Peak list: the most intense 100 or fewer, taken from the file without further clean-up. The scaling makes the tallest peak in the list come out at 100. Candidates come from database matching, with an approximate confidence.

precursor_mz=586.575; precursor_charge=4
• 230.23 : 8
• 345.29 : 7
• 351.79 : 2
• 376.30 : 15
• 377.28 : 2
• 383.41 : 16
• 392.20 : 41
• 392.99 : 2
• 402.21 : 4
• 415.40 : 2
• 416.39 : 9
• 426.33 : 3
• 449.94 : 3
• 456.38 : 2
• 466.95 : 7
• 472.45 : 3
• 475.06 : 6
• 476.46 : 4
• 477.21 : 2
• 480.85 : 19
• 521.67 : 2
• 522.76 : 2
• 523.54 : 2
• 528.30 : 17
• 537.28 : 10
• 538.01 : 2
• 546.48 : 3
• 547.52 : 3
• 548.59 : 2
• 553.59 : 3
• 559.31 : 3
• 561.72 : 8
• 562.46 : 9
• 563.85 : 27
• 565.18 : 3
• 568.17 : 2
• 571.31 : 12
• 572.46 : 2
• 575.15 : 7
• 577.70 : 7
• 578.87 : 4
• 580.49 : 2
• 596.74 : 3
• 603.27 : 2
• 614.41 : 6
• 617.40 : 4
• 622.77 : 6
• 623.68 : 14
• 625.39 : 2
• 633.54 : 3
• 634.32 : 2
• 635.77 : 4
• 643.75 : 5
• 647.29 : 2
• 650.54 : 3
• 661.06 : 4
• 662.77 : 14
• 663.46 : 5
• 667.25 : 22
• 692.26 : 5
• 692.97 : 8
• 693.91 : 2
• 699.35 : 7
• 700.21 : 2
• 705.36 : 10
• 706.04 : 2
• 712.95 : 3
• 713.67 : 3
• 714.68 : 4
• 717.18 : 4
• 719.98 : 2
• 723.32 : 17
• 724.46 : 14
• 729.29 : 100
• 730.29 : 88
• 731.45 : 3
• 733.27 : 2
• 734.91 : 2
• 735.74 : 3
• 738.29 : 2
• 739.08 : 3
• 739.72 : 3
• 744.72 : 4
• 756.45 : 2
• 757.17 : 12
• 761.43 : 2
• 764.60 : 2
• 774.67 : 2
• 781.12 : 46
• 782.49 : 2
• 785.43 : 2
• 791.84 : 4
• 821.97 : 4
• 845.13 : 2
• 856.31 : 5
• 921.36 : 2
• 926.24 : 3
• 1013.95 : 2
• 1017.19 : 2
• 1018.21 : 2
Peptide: (tmt)-DK(tmt)EEIVIC(cam)DQASVK(tmt), carrying a sodium ion in place of a proton (+21.982 Da) at an undetermined site (confidence 90%)
Source protein: Ubiquilin-4 (Ubqln4, Q99NB8)
Location: 22-35
Protein's organism: Mus musculus
Precursor neutral mass: 2342.271 Da
Annotated peaks: y1 (376.30), y3 (562.46), y4 (633.54), y11^2+ (757.17), y13^3+ (667.25), b1 (345.29), b3^2+ (416.39), b4^2+ (480.85), b5^2+ (537.28), b8^2+ (723.32), y1 M+1 (377.28)

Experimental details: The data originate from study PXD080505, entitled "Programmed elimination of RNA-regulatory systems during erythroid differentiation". Species in the dataset: Homo sapiens and Mus musculus. Sample details: material: sorted blood reticulocytes; method: TMT multiplexed, SPS-MS3 with FAIMS; fraction: BPRP fraction 12. For digestion, trypsin was used. Method used for fragmentation: CID. Fragment masses are of low resolution, good to about 0.5 m/z.